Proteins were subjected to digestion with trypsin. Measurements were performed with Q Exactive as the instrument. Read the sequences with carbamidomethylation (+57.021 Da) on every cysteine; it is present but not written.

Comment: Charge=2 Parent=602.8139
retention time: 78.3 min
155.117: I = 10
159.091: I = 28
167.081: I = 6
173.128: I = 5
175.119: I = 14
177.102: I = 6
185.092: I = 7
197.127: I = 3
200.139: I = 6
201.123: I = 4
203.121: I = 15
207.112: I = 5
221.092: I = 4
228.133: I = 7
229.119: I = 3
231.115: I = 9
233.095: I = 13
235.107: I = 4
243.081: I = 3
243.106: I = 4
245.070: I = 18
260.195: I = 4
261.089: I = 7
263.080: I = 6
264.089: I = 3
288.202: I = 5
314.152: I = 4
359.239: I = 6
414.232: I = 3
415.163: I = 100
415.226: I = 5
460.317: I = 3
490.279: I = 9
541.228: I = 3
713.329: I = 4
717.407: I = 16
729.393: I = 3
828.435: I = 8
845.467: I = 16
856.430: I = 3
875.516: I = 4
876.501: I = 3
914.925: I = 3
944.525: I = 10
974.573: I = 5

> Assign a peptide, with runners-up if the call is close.
EMVQNLMALR (prob. 0.99)

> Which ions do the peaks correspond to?
175.119 y1 | 233.095 a2 | 243.081 b2-H2O | 261.089 b2 | 288.202 y2 | 359.239 y3 | 490.279 y4 | 717.407 y6 | 828.435 y7-NH3 | 845.467 y7 | 944.525 y8